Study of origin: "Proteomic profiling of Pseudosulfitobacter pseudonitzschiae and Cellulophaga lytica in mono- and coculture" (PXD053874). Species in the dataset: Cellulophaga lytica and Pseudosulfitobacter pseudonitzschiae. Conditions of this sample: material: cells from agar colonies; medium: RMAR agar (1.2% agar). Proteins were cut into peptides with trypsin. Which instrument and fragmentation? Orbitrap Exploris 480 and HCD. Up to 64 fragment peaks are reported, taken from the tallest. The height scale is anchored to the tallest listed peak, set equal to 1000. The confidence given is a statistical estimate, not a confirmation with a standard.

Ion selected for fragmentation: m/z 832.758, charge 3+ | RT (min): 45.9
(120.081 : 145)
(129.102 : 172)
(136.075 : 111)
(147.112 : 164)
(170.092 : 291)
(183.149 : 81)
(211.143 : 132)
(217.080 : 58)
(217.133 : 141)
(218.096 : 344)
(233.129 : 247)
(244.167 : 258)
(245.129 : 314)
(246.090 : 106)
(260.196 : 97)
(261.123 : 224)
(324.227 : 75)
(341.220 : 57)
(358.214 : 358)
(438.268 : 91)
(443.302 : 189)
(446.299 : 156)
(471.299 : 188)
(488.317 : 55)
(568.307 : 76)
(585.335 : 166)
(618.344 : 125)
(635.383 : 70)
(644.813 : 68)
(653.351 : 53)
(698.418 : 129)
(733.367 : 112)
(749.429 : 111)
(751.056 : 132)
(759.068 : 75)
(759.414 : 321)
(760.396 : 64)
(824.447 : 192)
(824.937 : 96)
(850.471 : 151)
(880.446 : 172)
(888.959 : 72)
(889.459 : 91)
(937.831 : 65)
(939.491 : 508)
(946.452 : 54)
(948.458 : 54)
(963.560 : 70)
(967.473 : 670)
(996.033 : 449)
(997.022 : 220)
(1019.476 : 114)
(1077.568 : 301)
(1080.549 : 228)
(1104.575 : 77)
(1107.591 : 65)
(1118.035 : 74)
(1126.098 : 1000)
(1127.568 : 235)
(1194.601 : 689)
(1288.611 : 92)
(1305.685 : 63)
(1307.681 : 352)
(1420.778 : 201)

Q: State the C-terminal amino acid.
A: R = arginine.

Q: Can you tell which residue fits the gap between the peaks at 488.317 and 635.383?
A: The gap is 147.066, which matches phenylalanine (F), residue mass 147.068.

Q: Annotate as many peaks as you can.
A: {"F immonium": 120.081, "Y immonium": 136.075, "a2": 218.096, "b2": 246.090, "y4-NH3": 471.299, "y4": 488.317, "y5": 635.383, "b10 2+": 644.813, "y12 2+": 653.351, "y6": 749.429, "y19 3+": 751.056, "internal PYITER": 760.396, "y14 2+": 824.447, "y7": 850.471, "y15-NH3 2+": 880.446, "y15 2+": 888.959, "y15 2+ isotope": 889.459, "y16 2+": 939.491, "y8": 963.560, "y17 2+": 996.033, "y18 2+": 1077.568, "y19 2+": 1126.098, "b10": 1288.611, "y12": 1305.685}

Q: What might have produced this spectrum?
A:
1. NMPYITERWPGGMLTNFVTIR: firm, 99%